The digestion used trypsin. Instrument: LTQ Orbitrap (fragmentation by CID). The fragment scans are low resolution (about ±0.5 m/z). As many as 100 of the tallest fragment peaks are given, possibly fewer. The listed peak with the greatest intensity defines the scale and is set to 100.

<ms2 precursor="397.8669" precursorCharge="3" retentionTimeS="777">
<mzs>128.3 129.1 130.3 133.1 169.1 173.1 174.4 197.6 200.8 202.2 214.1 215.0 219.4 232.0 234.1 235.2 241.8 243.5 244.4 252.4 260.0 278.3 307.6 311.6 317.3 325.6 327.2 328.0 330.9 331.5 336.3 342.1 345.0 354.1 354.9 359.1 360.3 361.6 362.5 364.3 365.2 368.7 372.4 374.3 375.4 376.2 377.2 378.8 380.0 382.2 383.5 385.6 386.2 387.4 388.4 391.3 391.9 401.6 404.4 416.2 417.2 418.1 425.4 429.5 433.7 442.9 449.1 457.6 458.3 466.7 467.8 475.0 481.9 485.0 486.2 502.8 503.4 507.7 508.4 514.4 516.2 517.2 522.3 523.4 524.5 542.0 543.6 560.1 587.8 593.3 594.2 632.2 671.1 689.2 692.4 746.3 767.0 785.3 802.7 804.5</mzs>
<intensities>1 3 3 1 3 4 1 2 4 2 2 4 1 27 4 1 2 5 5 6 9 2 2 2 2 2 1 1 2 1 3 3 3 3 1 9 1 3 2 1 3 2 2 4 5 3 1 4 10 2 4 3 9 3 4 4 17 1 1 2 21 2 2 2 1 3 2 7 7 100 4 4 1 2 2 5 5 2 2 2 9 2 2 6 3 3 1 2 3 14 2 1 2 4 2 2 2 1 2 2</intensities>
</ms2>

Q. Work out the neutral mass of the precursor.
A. With 1.00728 as the proton mass, (m/z − 1.00728) × 3 = 1190.579 Da.

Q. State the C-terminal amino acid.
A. Lysine, written K.

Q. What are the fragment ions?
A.
y7++	417.2
y8++	466.7
y9++	516.2
b2	260.0
b3	359.1
b5	560.1
b6	689.2
a2	232.0
precursor-H2O+++	391.9
b3 iso1	360.3

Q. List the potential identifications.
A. C[Carbamidomethyl]VVSNEMKPK
Conf.: confident, 99%
Could also be: none

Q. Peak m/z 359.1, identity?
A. At m/z 359.1: b3, corresponding to the first 3 residues (CVV), charge 1+.

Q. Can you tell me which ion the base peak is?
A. m/z 466.7 represents y8++, namely the last 8 residues (VSNEMKPK), charge 2+.

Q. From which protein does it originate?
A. YlxR domain-containing protein (C8U37_1095, A0A2T5IKA5), residues 11 to 20.